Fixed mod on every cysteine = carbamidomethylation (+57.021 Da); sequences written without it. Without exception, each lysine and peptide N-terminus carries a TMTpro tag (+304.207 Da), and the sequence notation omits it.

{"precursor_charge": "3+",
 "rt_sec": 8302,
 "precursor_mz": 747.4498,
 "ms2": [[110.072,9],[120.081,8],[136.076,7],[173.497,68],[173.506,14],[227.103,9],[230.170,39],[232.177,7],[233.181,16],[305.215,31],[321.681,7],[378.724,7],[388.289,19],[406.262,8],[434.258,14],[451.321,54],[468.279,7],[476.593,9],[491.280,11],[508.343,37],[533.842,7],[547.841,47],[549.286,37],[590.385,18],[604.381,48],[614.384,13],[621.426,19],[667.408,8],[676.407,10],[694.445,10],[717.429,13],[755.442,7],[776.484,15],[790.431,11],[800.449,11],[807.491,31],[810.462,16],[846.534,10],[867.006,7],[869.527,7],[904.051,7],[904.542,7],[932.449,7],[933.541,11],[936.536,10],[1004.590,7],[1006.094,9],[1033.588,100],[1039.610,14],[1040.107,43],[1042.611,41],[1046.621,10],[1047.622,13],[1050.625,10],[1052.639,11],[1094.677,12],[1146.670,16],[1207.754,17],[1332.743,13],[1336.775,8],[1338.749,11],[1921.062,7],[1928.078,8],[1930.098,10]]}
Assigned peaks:
y(1) 451.321
y(2) 508.343
y(3) 621.426
y(5) 807.491
y(6) 936.536
y(7) 1033.588
y(8) 1146.670
y(10)²⁺ 846.534
y(11)²⁺ 904.051
b(1) 434.258
b(2) 549.286
b(4) 1094.677
b(4)²⁺ 547.841
b(5) 1207.754
b(5)²⁺ 604.381
b(7)²⁺ 717.429
b(9)²⁺ 810.462
b(10)²⁺ 867.006
a(1) 406.262
internal-PE 227.103
tag ion 305.215
Interpretation: EDLKLPEGELGK
Conf.: 99%
Formula: C82[13C]21H173N17[15N]6O30 | Calculated monoisotopic mass: 2239.3245 Da | Matched intensity: 48% | Bonds covered: 9 of 11 | Measured neutral mass: 2239.328 Da | Order not shown by the fragments: L3-K4, G8-E9

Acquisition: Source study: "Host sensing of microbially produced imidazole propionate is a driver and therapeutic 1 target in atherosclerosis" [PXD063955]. The sample analysed here came from Mus musculus. Proteins were proteolysed with trypsin. Spectra were acquired by HCD fragmentation; the instrument was Orbitrap Fusion.